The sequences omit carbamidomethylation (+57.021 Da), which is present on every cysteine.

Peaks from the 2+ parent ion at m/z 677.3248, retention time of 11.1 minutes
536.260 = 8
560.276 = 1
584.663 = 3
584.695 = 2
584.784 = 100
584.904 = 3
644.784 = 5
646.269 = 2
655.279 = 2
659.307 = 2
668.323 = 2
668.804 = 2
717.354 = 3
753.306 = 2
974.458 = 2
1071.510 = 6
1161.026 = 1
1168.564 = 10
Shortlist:
* GQPPQEGEDLQR, 0.90
Chemical formula: C55H88N18O22 | Mass error: +2.2 ppm | Explained intensity: 84% | Bond coverage: 4 of 11 | Organism: Myxococcus xanthus
Fragment annotation: y6 at 717.354, y8 at 974.458, y9 at 1071.510, y9 2+ at 536.260, y10 at 1168.564, y10 2+ at 584.784, p-H2O 2+ at 668.323

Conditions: The sample was obtained from Myxococcus xanthus DK 1622. Sample conditions: strain: DK1622 background; material: cells. The peptides come from proteins digested with trypsin. Acquisition: HCD on Orbitrap Exploris 480.